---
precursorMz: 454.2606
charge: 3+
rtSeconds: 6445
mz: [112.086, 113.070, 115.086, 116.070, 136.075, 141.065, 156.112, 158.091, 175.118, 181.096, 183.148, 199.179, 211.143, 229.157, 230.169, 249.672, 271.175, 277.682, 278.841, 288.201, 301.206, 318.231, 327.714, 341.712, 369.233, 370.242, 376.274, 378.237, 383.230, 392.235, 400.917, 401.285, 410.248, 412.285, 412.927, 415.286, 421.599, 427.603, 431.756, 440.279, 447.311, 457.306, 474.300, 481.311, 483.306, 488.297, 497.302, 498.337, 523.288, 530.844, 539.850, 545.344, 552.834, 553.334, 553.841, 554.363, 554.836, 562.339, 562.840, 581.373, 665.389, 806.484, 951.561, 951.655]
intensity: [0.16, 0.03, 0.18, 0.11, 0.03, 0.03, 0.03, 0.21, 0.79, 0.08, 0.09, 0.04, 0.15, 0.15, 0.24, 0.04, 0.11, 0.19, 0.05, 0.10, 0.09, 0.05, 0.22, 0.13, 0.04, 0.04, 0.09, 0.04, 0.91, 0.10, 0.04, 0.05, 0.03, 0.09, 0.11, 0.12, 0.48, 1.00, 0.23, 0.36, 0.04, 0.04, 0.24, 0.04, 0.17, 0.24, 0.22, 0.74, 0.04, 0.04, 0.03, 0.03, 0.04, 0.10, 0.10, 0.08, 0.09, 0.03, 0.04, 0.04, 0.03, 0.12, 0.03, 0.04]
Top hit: (tmt)-ARPQT(ph)PLIR, probability 99%
Molecular formula: C54[13C]4H103N17[15N]O17P | Calculated mass: 1359.7591 Da | Mass error: +0.7 ppm | Share of listed intensity explained: 60% | From protein: Uncharacterized protein (CHLRE_01g025400v5, A0A2K3E6E5) | Species: Chlamydomonas reinhardtii | Precursor neutral mass: 1359.760 Da
Peak labels: R-NH3 immonium (112.09), y1-NH3 (158.09), y1 (175.12), internal PL-CO (183.15), internal PL (211.14), b2++ (229.16), tag ion (230.17), y4++ (249.67), y2-NH3 (271.18), b3++ (277.68), y2 (288.20), b1 (301.21), b4++ (341.71), b5-H3PO4++ (383.23), y3 (401.29), prec-H3PO4+++ (421.60), b6-H3PO4++ (431.76), b2-NH3 (440.28), b2 (457.31), y4-NH3 (481.31), b7-H3PO4++ (488.30), y4 (498.34), b3 (554.36), y5-H3PO4 (581.37), b4-NH3 (665.39), y7-H3PO4 (806.48)

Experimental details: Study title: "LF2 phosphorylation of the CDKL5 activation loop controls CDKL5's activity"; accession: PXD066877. The sample comes from Chlamydomonas reinhardtii. Flagella proteins separated by SDS-PAGE, in-gel trypsin digestion, TMT 6-plex labelling, high-pH reversed-phase fractionation (8 fractions) or Fe-NTA phosphopeptide enrichment; nanoLC C18 on Q Exactive Plus or Orbitrap Fusion. Sample conditions: method: TMT 6-plex, Q Exactive Plus. The protease here was trypsin. Fragmentation = HCD.